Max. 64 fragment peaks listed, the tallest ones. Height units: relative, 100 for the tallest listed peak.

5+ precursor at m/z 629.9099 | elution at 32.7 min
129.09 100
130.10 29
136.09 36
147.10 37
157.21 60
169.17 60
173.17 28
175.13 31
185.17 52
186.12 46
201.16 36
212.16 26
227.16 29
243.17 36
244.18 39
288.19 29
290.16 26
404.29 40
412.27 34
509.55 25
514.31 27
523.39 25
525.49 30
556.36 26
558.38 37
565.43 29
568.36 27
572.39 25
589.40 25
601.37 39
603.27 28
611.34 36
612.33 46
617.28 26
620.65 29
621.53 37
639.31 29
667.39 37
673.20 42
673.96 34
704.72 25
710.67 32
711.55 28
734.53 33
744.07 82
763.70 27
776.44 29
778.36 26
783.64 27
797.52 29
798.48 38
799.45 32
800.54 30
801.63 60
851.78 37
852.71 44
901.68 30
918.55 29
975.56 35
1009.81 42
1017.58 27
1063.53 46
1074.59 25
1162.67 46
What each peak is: y1 147.10; y5 556.36; y7 798.48; y15+++ 568.36; y16++ 901.68; y20+++ 734.53; y21+++ 763.70; b3 243.17; b6 558.38; b13++ 565.43; y1-H2O 129.09; b7-H2O 611.34; b15++ or y18+++ 673.20; y14++ or b24+++ 783.64
Candidate: GQGADEADGGSAINTVHQNAINKVEIHTGNK
P(correct): 0.99
Modifications: none | Chemical formula: C129H209N43O49 | Theoretical neutral mass: 3144.5184 Da | Precursor mass error: -1.7 ppm | Explained intensity: 23% | Backbone bonds with an ion: 10 of 30 | Source protein: Actin-related protein 2/3 complex subunit (A0A913XYL2) | Protein positions: 314-344 | Species: Exaiptasia diaphana | Measured neutral mass: 3144.513 Da | Residues whose order the peaks leave open: G1-G3, A4-E6, A7-G10, A12-I13, N14-T15, H17-V24, E25-I26, H27-N30

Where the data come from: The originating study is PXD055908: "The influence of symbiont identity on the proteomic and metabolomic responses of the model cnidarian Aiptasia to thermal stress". Organism(s): Exaiptasia diaphana. Experimental condition: material: host tissue fraction (symbionts removed). enzyme=trypsin. Which instrument and fragmentation? Orbitrap Fusion Lumos and HCD. MS2 resolution: low (0.5 m/z tolerance).